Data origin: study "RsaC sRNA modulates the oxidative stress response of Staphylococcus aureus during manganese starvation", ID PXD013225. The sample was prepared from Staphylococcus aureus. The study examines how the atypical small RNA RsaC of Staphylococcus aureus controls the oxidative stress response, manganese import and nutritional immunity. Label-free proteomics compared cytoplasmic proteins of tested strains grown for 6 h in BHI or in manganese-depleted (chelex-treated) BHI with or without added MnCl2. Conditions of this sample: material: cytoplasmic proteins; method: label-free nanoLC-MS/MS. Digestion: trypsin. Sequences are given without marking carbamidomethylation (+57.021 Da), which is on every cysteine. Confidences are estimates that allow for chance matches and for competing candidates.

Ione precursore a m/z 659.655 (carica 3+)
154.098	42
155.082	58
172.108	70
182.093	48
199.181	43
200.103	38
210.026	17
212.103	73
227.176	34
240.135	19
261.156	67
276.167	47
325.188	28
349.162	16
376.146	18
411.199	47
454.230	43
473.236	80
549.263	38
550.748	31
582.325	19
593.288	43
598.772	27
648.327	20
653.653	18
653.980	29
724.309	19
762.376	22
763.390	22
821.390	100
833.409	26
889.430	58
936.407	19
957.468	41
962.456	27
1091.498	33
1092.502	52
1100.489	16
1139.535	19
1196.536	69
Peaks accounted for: y2 +NK at 261.156, y4 +PD at 473.236, y7 +PNH at 821.390, y10 +PYD at 1196.536, y10++ at 598.772, y15++ at 889.430, y15+++ at 593.288, b2 +QA at 200.103, b4 +PN at 411.199, b2-H2O at 182.093, b10-NH3 at 1139.535, a2 at 172.108, precursor-H2O+++ at 653.653, precursor-NH3+++ at 653.980, internal PN at 212.103, internal PNI at 325.188, internal PNH at 349.162, internal PNIE at 454.230, internal PNIEK at 582.325, internal PYDPNH at 724.309
Proposed peptide: QAPNIEKPYDPNHPDNK
Chance of being right: 90%
Mods: none | Theoretical neutral mass: 1975.9388 Da | Explained intensity: 59% | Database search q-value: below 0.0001 | Measured neutral mass: 1975.943 Da | Order taken from the database: Q1-A2, P3-N4, I5-K7, P8-D10, P11-H13, P14-D15, N16-K17